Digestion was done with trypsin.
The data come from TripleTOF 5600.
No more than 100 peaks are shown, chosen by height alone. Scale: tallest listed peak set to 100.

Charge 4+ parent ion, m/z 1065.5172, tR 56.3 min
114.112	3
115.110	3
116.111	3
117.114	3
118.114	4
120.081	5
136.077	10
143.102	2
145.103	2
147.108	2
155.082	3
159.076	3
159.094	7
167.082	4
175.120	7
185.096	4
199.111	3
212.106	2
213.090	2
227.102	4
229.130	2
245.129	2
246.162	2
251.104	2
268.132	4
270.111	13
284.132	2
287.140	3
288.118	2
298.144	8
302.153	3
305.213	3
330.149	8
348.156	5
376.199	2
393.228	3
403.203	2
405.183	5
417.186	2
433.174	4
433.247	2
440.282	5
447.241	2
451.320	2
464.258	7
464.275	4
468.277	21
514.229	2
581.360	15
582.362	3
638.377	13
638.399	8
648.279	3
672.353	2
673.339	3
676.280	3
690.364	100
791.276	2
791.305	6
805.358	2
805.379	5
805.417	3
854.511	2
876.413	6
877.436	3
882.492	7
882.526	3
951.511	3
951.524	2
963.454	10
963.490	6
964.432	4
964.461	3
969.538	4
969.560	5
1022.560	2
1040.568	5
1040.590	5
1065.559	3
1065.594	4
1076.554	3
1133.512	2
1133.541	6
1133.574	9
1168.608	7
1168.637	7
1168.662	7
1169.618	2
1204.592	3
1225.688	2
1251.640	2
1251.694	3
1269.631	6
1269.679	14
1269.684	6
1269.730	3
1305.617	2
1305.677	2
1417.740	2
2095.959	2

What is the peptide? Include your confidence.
{"[iTRAQ8plex]-YLGPFSAQTPSYLTGEFPGDYGWDTAGLSADPEAFAR": "99%"}

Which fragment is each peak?
175.12 → y1
393.23 → y3
464.26 → y4
690.36 → y6
805.38 → y7
403.20 → y7^2
876.41 → y8
963.45 → y9
1076.55 → y10
1133.57 → y11
1204.59 → y12
2095.96 → y20
468.28 → b1
581.36 → b2
638.38 → b3
882.49 → b5
969.54 → b6
1040.57 → b7
1168.64 → b8
1269.68 → b9
229.13 → y2-NH3
376.20 → y3-NH3
447.24 → y4-NH3
672.35 → y6-H2O
673.34 → y6-NH3
951.52 → b6-H2O
1022.56 → b7-H2O
1251.69 → b9-H2O
440.28 → a1
854.51 → a5
155.08 → int. GP
159.08 → int. SA
227.10 → int. PE
245.13 → int. PF
251.10 → int. SY
270.11 → int. PGD
288.12 → int. TGE
302.15 → int. GPF
348.16 → int. PSY
433.17 → int. PGDY
136.08 → immonium Y
159.09 → immonium W
305.21 → whole tag
114.11 → tag reporter
115.11 → tag reporter
116.11 → tag reporter
117.11 → tag reporter
118.11 → tag reporter
582.36 → b2+i
964.46 → y9+i